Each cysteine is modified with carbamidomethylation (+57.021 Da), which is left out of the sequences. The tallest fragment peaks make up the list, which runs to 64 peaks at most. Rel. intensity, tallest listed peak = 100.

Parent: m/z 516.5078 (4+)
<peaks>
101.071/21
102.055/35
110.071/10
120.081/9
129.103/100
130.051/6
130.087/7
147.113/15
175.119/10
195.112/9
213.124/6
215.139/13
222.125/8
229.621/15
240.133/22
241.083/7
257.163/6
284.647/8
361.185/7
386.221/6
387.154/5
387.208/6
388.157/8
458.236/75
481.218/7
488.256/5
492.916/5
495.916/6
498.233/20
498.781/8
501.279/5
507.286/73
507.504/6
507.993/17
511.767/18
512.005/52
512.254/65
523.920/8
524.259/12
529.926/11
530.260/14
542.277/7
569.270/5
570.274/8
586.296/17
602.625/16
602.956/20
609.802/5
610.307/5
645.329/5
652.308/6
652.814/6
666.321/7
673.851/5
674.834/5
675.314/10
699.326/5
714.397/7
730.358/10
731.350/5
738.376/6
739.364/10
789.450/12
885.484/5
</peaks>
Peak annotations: 175.119 is y(1) +R | 361.185 is y(3) +GE | 458.236 is y(4) +P | 229.621 is y(4)²⁺ | 586.296 is y(5) +Q | 714.397 is y(6) +K | 488.256 is y(8)²⁺ +NF | 609.802 is y(10)²⁺ +EN | 673.851 is y(11)²⁺ +K | 738.376 is y(12)²⁺ +E | 602.625 is y(15)³⁺ +CGI | 645.329 is y(16)³⁺ +K | 675.314 is b(11)²⁺ | 739.364 is b(12)²⁺ +K | 569.270 is y(5)-NH3 | 284.647 is y(5)-H2O²⁺ | 240.133 is b(2)-H2O | 570.274 is b(5)-H2O | 699.326 is b(6)-H2O | 730.358 is b(12)-H2O²⁺ | 102.055 is a(1) | 512.005 is p-H2O⁴⁺ | 512.254 is p-NH3⁴⁺ | 257.163 is int. KQ | 101.071 is Imm-Q | 120.081 is Imm-F | 602.956 is y(15)³⁺ iso1 | 610.307 is y(10)²⁺ iso1
Peptide call: EKCGIEKENNFKQPGER - confident, 99%
Modified residues: only the fixed ones | Measured neutral mass: 2062.002 Da | Residues the ladder does not order: C3-I5, E8-N9, N10-F11, G15-E16

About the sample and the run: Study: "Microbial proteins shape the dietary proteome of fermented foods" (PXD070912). The sample: material: tempeh; extract: SDS lysate, S-Trap tryptic peptides. The protein sample was treated with trypsin for digestion. Spectra were acquired by HCD fragmentation; the instrument was Orbitrap Exploris 480.